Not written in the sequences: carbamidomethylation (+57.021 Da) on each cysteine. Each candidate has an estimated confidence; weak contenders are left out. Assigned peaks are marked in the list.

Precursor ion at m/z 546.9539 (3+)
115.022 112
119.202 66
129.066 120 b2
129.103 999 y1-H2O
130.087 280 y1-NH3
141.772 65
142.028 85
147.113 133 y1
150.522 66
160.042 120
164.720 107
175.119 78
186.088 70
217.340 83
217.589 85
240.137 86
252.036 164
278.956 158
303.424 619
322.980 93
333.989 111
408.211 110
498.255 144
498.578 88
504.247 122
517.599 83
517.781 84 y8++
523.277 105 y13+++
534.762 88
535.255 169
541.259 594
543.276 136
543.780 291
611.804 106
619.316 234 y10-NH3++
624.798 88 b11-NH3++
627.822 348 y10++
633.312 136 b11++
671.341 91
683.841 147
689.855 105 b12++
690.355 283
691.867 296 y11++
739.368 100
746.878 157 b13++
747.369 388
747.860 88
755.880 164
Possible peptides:
- AGQKGYHHRTEINK (confidence 99%)
Elemental formula: C70H111N25O21
Calculated monoisotopic mass: 1637.8386 Da
Matched intensity: 37%
Backbone bonds with an ion: 8 of 13
Protein match: Uncharacterized protein, isoform A (Dvir\GJ23255, B4LZI6)
Protein positions: 269-282
Taxon: Drosophila virilis
Order not fixed by the main ion series: G5-Y6, H7-E11

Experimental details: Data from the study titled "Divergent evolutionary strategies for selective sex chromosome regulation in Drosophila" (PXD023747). The sample was taken from Drosophila virilis. Recorded for this sample: treatment: FLAG pull-down of MSL2vir-FLAG; extract: anti-FLAG affinity purification, on-bead tryptic digest. Proteins were subjected to digestion with trypsin. Which instrument and fragmentation? Q Exactive HF and HCD.